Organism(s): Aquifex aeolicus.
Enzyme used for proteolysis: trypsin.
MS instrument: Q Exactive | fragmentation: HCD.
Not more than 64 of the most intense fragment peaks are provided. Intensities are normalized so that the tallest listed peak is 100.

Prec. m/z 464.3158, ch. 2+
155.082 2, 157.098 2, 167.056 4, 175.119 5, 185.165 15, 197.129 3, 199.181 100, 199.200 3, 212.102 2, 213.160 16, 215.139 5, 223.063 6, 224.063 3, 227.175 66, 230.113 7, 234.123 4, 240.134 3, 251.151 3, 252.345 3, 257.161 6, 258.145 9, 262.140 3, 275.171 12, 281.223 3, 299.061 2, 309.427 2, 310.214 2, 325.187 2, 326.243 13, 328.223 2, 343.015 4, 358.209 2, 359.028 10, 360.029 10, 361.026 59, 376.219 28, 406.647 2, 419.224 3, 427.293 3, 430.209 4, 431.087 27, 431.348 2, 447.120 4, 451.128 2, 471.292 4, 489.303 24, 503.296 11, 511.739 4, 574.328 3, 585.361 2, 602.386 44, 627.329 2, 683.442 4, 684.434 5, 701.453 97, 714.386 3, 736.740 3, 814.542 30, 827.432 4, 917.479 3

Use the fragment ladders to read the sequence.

With a charge of 2+, the precursor at m/z 464.3158 amounts to 926.617 Da as a neutral molecule.

The y-ion series, read from the C-terminus, with a start of 19.018 (water plus a proton):
y2 275.171: +256.153 = a gap that could be K + Q
y3 376.219: +101.048 = T
y4 489.303: +113.084 = L/I
y5 602.386: +113.083 = L/I
y6 701.453: +99.067 = V
y7 814.542: +113.089 = L/I
Step from the final y ion to the whole peptide (MH+): 113.08 = L/I

The b ladder begins at 1.007 (a proton) and is read from the N-terminus:
b2 227.175: +226.168 = possibly L/I + L/I
b3 326.243: +99.068 = V

Sequence with mass gaps: LLVLLT<256.153>. L stands for leucine or isoleucine, which have the same mass.

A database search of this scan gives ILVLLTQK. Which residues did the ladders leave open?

Gap 256.153 -> QK (256.154)
The whole peptide comes to 926.616 Da, against 926.617 measured.

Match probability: 99%
Fragment annotation: 185.165 = internal LV-CO, 197.129 = internal LT-H2O, 199.181 = a2, 212.102 = internal TQ-H2O, 213.160 = internal LV, 215.139 = internal LT, 227.175 = b2, 230.113 = internal TQ, 257.161 = y2-H2O, 258.145 = y2-NH3, 275.171 = y2, 310.214 = internal LLT-H2O, 326.243 = b3, 328.223 = internal LLT, 358.209 = y3-H2O, 376.219 = y3, 427.293 = internal VLLT, 471.292 = y4-H2O, 489.303 = y4, 585.361 = y5-NH3, 602.386 = y5, 683.442 = y6-H2O, 684.434 = y6-NH3, 701.453 = y6, 814.542 = y7